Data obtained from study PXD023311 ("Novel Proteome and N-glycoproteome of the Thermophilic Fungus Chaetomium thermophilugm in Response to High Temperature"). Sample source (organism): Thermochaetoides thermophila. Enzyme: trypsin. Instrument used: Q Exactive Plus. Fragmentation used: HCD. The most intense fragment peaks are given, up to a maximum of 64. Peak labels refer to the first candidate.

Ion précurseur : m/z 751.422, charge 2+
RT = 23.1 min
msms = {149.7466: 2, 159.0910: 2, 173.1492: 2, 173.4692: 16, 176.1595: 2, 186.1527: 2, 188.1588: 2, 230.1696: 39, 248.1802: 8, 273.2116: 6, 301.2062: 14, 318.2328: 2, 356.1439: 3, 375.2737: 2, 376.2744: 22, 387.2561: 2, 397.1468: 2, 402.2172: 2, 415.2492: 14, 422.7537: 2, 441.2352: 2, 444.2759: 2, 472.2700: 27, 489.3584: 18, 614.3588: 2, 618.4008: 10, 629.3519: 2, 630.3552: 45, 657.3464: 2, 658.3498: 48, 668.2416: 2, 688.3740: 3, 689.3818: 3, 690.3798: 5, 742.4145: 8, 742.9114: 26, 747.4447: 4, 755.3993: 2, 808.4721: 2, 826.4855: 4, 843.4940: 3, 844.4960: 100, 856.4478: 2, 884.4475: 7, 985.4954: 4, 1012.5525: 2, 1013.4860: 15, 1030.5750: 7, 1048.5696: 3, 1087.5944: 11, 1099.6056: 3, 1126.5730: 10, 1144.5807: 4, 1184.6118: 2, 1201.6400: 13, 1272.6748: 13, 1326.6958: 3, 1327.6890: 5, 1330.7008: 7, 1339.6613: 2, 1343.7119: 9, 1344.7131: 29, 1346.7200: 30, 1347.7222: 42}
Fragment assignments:
mz,ion
376.2744,y1 +K[TMT6plex]
489.3584,y2 +L
618.4008,y3 +E
747.4447,y4 +E
844.4960,y5 +P
422.7537,y5²⁺
1030.5750,y6 +W
1087.5944,y7 +G
1201.6400,y8 +N
301.2062,b1 +[TMT6plex]-A
415.2492,b2 +N
472.2700,b3 +G
658.3498,b4 +W
755.3993,b5 +P
884.4475,b6 +E
1013.4860,b7 +E
1126.5730,b8 +L
826.4855,y5-H2O
1184.6118,y8-NH3
273.2116,a1
387.2561,a2
444.2759,a3
630.3552,a4
856.4478,a6
985.4954,a7
742.4145,p-H2O²⁺
742.9114,p-NH3²⁺
356.1439,internal PEE
159.0910,imm(W)
230.1696,intact tag
Peptide matches:
- [TMT6plex]-ANGWPEELK[TMT6plex], 99%
Bonds covered: 8 of 8
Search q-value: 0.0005
Protein's organism: Chaetomium thermophilum
Observed mass: 1500.829 Da